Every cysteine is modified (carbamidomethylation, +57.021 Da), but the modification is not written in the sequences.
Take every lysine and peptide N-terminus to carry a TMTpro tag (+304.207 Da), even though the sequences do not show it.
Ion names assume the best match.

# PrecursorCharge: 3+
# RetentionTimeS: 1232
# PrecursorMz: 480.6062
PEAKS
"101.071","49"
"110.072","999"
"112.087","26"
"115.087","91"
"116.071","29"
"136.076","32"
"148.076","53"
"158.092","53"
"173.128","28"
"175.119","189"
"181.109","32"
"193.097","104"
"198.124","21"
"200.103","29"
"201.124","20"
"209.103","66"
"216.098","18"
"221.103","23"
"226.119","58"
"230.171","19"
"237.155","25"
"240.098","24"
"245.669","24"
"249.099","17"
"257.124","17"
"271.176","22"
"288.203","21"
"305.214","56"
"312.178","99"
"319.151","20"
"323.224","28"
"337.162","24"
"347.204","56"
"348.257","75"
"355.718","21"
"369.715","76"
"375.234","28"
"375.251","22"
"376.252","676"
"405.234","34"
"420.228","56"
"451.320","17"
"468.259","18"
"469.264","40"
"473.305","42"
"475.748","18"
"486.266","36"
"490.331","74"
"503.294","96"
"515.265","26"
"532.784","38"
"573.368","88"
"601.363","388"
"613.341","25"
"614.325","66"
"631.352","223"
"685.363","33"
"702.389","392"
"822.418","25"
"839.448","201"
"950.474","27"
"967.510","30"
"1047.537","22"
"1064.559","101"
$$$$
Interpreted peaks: y1 +R 175.119, y2 +I 288.203, y3 +S 375.234, y4 +Q 503.294, y5 +Q 631.352, y6 +A 702.389, y7 +H 839.448, y7++ 420.228, y8 +Q 967.510, y9 +P 1064.559, y9++ 532.784, b1 +A 376.252, b2 +P 473.305, b3 +Q 601.363, b4++ +H 369.715, b5++ +A 405.234, b6++ +Q 469.264, y1-NH3 158.092, y2-NH3 271.176, y4-NH3 486.266, y5-H2O 613.341, y5-NH3 614.325, y6-NH3 685.363, y7-NH3 822.418, y8-NH3 950.474, y8-NH3++ 475.748, y9-NH3 1047.537, a1 348.257, a3 573.368, int(SI-CO) 173.128, int(HA-CO) 181.109, int(PQ-CO) 198.124, int(AQ) 200.103, int(SI) 201.124, int(HA) 209.103, int(QS) 216.098, int(PQ) 226.119, int(QQ) 257.124, int(QHA) 337.162, imm Q 101.071, imm H 110.072, imm R-NH3 112.087, whole tag 305.214
Rank 1: APQHAQQSIR
Estimated probability: 0.99
Mass error: +0.2 ppm
Matched intensity: 85%
Cleavages seen: 9 of 9
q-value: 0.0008
Protein: Cyclin-A2 (CCNA2, P20248)
Residues: 401-410
Precursor neutral mass: 1438.797 Da

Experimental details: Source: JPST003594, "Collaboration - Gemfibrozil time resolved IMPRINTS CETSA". Organism: Homo sapiens. Sample details: strain: PC3; fraction: 5. Proteins were subjected to digestion with trypsin. The measurements used Q Exactive as the mass spectrometer and HCD for fragmentation.